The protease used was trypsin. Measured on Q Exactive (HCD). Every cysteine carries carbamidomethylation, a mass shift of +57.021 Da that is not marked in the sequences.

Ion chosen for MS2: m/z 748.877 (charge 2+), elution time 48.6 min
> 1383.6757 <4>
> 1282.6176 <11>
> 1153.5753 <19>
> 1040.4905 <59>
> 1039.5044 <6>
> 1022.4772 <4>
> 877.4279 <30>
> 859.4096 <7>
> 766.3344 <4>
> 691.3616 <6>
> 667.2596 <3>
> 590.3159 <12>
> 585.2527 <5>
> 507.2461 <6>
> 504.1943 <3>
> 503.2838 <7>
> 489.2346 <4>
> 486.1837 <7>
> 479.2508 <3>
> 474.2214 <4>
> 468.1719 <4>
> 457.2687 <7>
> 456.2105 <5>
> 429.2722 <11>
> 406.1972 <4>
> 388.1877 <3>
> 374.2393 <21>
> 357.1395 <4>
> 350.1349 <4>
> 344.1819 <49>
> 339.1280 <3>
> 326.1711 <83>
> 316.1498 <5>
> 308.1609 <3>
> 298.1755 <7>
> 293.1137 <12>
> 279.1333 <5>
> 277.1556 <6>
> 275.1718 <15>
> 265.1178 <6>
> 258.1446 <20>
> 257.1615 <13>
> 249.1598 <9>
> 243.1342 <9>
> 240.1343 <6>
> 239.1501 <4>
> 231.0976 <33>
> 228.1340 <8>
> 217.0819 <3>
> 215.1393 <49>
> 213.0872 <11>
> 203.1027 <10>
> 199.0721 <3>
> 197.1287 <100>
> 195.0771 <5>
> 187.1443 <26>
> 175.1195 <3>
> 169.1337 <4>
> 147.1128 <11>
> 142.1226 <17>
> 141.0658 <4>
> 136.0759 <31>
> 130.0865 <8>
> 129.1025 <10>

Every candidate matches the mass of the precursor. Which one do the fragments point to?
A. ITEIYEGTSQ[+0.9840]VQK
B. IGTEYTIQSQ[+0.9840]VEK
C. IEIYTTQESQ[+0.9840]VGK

ITEIYEGTSQ[+0.9840]VQK, option A. b and y ions matched in the spectrum: 14 for A, 2 for B and 4 for C.

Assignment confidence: 99%
Ions assigned: 129.1025 is y1-H2O; 130.0865 is y1-NH3; 136.0759 is Imm-Y; 147.1128 is y1; 187.1443 is a2; 197.1287 is b2-H2O; 199.0721 is internal SQ[+0.9840]-H2O; 203.1027 is internal TE-CO; 213.0872 is internal TE-H2O; 215.1393 is b2; 217.0819 is internal SQ[+0.9840]; 228.1340 is internal VQ; 231.0976 is internal TE; 243.1342 is internal EI; 249.1598 is internal IY-CO; 257.1615 is y2-H2O; 258.1446 is y2-NH3; 265.1178 is internal YE-CO; 275.1718 is y2; 277.1556 is internal IY; 293.1137 is internal YE; 316.1498 is internal SQ[+0.9840]V; 326.1711 is b3-H2O; 344.1819 is b3; 350.1349 is internal YEG; 374.2393 is y3; 388.1877 is internal EIY-H2O; 406.1972 is internal EIY; 429.2722 is a4; 457.2687 is b4; 503.2838 is y4; 507.2461 is internal TEIY; 590.3159 is y5; 691.3616 is y6; 859.4096 is y8-H2O; 877.4279 is y8; 1022.4772 is y9-H2O; 1040.4905 is y9; 1153.5753 is y10; 1282.6176 is y11; 1383.6757 is y12